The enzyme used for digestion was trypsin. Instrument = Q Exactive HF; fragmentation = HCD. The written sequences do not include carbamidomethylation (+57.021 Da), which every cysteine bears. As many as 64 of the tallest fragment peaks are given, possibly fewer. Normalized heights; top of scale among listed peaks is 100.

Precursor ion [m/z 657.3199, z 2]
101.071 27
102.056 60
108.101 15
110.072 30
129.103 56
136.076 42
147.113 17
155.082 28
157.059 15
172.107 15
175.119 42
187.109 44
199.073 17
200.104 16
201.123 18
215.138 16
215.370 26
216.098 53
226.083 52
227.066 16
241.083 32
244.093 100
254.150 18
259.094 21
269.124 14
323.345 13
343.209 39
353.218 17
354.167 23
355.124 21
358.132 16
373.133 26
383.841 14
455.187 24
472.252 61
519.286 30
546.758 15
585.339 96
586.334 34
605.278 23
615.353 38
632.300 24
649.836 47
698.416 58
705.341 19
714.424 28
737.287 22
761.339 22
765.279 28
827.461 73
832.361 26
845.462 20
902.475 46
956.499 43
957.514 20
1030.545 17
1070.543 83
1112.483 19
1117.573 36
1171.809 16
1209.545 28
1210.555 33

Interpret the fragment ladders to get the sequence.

Neutral mass 1312.625 Da (precursor m/z 657.3199, 2+).

Beginning at water plus a proton (19.018), read the y ions from the C-terminus:
y2 187.109: +168.091 = a gap that may be A + P (this step gives no order)
y3 343.209: +156.100 = R
y4 472.252: +129.043 = E
y5 585.339: +113.087 = L/I
y6 698.416: +113.077 = L/I
y7 827.461: +129.045 = E
y8 956.499: +129.038 = E
y9 1070.543: +114.044 = N
Whole peptide (MH+) minus the last y ion: 243.09 = a gap that may be D + Q, or E + N, or G + W (this step gives no order)

From a start of one proton (1.007), the b ions read from the N-terminal end:
b2 244.093: +243.086 = a gap that may be D + Q, or E + N, or G + W (this step gives no order)
b3 358.132: +114.039 = N

Reading, N- to C-terminus: [243.086 Da]NEELLER[168.091 Da] (unresolved stretches are given as masses). Mass does not tell L from I, so L stands for either.

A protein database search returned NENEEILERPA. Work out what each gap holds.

- NE: calculated 243.086, observed 243.086
- PA: calculated 168.090, observed 168.091
Peptide mass: 1312.626 Da (calculated).

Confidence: 99%
Labelled peaks:
imm. E 102.056
y2 187.109
a2 216.098
b2-H2O 226.083
b2-NH3 227.066
b2 244.093
y3 343.209
ENE-H2O internal 355.124
b3 358.132
ENE internal 373.133
y4 472.252
y5 585.339
y6 698.416
y7 827.461
y8 956.499
y9 1070.543